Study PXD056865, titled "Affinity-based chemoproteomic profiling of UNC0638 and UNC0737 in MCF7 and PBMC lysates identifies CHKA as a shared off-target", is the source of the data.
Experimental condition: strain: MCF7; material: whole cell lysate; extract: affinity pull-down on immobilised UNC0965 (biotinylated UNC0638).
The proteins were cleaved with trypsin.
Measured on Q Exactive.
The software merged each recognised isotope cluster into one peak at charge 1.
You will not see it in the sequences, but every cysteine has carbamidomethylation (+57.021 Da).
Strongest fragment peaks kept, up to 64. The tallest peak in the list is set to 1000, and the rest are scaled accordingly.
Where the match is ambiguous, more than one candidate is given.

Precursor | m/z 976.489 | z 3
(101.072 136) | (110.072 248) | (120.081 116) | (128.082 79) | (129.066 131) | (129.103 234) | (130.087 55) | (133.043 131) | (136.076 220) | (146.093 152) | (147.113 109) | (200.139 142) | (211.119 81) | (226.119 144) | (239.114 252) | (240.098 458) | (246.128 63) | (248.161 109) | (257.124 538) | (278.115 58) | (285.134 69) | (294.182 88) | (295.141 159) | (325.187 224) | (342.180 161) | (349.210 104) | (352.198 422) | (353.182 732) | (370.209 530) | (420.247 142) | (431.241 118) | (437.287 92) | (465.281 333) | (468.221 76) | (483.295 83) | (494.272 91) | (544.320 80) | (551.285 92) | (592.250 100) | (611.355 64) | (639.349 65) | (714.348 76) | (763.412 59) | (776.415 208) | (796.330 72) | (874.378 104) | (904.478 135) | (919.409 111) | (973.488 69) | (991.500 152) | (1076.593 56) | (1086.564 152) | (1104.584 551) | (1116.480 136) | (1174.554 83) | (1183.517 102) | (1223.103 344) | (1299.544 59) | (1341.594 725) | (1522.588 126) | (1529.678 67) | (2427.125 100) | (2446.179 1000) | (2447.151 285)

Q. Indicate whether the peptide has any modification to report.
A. No, none.

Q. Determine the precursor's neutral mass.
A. 2926.445 Da = 3 × (m/z − 1.00728).

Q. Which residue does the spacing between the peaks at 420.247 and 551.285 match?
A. The gap is 131.038, which matches methionine (M), residue mass 131.040.

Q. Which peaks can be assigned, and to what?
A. b(3)-NH3 353.182, y(11) 1341.594, b(2) 257.124, b(3) 370.209, b(2)-NH3 240.098, b(3)-H2O 352.198, y(21)++ 1223.103, b(4)-H2O 465.281, b(2)-H2O 239.114, imm H 110.072, y(1)-H2O 129.103, imm Y 136.076, internal PPF 342.180, internal PQ 226.119, y(4) 420.247, y(9) 1116.480, a(1) 101.072, imm C(cam) 133.043, imm F 120.081, y(2) 248.161, y(1) 147.113, y(7) 874.378, y(3) 349.210, y(21)-H2O 2427.125, y(5) 551.285, b(4) 483.295, y(20)++ 1174.554, y(6) 714.348, internal PQNQ 468.221, internal PPFPSL 639.349, y(1)-NH3 130.087

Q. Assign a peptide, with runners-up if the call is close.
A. QQLLPPFPSLHQSLPQNQCYMATTK, 99%